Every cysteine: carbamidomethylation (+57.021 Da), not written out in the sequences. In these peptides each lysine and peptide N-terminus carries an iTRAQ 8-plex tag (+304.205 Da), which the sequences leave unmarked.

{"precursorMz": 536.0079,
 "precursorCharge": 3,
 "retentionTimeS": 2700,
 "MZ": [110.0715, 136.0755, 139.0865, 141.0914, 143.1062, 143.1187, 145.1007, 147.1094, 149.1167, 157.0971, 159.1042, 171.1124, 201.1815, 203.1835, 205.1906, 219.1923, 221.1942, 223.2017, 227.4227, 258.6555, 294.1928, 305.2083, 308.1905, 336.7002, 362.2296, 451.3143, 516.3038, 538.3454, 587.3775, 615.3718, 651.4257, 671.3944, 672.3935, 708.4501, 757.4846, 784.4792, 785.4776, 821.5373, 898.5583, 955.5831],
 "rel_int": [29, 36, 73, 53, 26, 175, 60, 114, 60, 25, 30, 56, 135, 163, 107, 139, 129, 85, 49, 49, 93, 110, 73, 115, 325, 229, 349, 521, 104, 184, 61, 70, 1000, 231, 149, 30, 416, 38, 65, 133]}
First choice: GPGVGLLGISK 99%
Mods: only the fixed ones | Formula: C59[13C]14H128N18[15N]2O19 | Error: -3.5 ppm | Intensity explained: 68% | Bonds covered: 9 of 10 | Precursor neutral mass: 1605.002 Da
Peak identities: 672.39 = b5; 538.35 = y2; 785.48 = b6; 516.30 = b3; 362.23 = b1; 708.45 = y4; 451.31 = y1; 615.37 = b4; 757.48 = a6; 955.58 = b8; 305.21 = whole tag; 587.38 = a4; 898.56 = b7; 651.43 = y3; 171.11 = internal-GL; 821.54 = y5; 157.10 = internal-GV

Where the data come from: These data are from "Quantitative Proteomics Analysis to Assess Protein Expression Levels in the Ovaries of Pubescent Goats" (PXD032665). The sample was taken from Capra hircus. Recorded for this sample: strain: Anhui white goat; material: ovary; itraq mix: prepubertal and pubertal ovaries. Proteins were digested with trypsin. Spectrometer: Q Exactive HF.